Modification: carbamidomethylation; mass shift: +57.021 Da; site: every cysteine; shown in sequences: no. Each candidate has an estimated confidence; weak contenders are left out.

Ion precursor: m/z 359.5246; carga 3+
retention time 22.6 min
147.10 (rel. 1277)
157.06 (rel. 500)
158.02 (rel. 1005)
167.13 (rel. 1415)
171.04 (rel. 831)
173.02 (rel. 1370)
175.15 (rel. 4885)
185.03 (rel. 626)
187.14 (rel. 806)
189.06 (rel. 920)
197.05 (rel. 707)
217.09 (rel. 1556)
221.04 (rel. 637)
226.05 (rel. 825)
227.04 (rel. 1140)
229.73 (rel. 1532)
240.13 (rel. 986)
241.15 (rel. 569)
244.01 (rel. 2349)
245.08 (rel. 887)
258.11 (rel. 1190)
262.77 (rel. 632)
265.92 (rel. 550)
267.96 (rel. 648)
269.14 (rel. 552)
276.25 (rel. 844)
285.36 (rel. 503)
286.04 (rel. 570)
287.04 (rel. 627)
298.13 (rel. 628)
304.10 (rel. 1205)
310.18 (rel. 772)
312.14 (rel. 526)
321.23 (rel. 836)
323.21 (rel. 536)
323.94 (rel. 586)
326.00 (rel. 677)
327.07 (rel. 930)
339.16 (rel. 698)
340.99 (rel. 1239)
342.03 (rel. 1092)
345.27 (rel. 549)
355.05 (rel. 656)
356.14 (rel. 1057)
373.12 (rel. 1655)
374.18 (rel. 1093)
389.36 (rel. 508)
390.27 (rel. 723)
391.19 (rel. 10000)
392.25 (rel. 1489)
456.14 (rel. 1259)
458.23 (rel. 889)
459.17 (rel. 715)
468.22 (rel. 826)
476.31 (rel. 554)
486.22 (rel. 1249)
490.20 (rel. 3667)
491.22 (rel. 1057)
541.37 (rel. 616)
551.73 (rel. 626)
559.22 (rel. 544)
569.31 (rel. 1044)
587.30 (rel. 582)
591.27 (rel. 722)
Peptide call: KDEITVSER - 99%
Mods: none
Chemical formula: C44H77N13O18
Calculated monoisotopic mass: 1075.5510 Da
Error: +0.9 ppm
Matched intensity: 47%
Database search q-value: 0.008
Protein match: PRC-barrel domain-containing protein (HMPREF0389_00412, D6GS56)
Position in protein: 320-328
Organism: Filifactor alocis
Precursor neutral mass: 1075.552 Da
Fragment ions: y(3)+ (391.19), y(1)+ (175.15), y(4)+ (490.20), b(2)+ or b(4)++ (244.01), b(3)+ (373.12), y(3)+ isotope (392.25), b(4)+ (486.22), y(2)+ (304.10), b(2)-NH3+ (227.04), b(3)-NH3+ (356.14), y(4)+ isotope (491.22), y(1)-NH3+ (158.02), b(4)-H2O+ (468.22), b(2)-H2O+ (226.05), y(5)+ (591.27), b(5)+ (587.30), y(1)-H2O+ (157.06)

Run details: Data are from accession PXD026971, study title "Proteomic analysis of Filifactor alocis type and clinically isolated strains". Species: Filifactor alocis. Conditions of this sample: material: cells; medium: fastidious anaerobe agar; time: 3 days; extract: tryptic digest (PreOmics iST). Protease for the digest: trypsin. Recorded with HCD fragmentation (instrument: Orbitrap Fusion). The fragment scans are low resolution (about ±0.5 m/z).